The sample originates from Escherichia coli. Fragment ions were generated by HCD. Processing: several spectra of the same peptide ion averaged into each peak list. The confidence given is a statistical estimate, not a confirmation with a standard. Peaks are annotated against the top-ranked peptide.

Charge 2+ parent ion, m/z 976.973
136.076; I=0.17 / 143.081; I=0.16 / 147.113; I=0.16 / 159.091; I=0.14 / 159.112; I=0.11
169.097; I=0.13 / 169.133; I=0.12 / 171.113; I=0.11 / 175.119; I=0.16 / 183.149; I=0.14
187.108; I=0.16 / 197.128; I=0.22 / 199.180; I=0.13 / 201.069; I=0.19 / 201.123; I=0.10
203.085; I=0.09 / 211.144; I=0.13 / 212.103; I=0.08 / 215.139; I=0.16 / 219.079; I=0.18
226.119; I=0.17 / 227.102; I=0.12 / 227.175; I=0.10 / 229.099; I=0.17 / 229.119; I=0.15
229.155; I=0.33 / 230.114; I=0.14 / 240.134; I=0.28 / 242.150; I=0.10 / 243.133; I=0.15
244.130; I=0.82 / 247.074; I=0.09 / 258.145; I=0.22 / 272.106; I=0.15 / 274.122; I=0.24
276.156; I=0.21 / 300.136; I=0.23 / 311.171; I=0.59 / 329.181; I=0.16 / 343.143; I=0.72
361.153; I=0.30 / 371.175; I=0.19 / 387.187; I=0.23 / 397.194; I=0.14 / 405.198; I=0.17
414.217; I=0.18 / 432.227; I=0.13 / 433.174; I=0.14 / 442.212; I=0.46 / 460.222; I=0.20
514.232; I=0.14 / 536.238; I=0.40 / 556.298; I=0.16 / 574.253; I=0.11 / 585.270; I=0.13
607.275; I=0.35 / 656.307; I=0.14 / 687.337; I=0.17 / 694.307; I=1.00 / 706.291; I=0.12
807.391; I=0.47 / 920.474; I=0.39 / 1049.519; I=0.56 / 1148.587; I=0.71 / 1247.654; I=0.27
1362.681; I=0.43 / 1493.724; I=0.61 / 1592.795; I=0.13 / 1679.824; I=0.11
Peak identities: y1 = 147.113; y2 = 276.156; y3 = 405.198; y4 = 536.238; y5 = 607.275; y6 = 694.307; y7 = 807.391; y8 = 920.474; y9 = 1049.519; y10 = 1148.587; y11 = 1247.654; y12 = 1362.681; y13 = 1493.724; y14 = 1592.795; y15 = 1679.824; b2 = 143.081; b3 = 274.122; b4 = 361.153; b5 = 460.222; b7 = 706.291; y2-H2O = 258.145; y3-H2O = 387.187; b4-H2O = 343.143; b5-H2O = 442.212; a5 = 432.227; internal-SV-CO = 159.112; internal-SV-H2O = 169.097; internal-SV = 187.108; internal-LI-CO = 199.180; internal-MS-H2O = 201.069; internal-IS = 201.123; internal-AM = 203.085; internal-EL-CO = 215.139; internal-MS = 219.079; internal-LI = 227.175; internal-VE = 229.119; internal-EL = 243.133; internal-MD = 247.074; internal-SVMD = 433.174
Ranked matches: {"AAMSVMDVVELISAMEEK": "confident"}
Chemical formula: C82H141N19O29S3
Calculated mass: 1951.9305 Da
Bond coverage: 16 of 17
Protein match: Large ribosomal subunit protein bL12 (rplL, P0A7K2)
Protein positions: 13-30
Residues the ladder does not order: none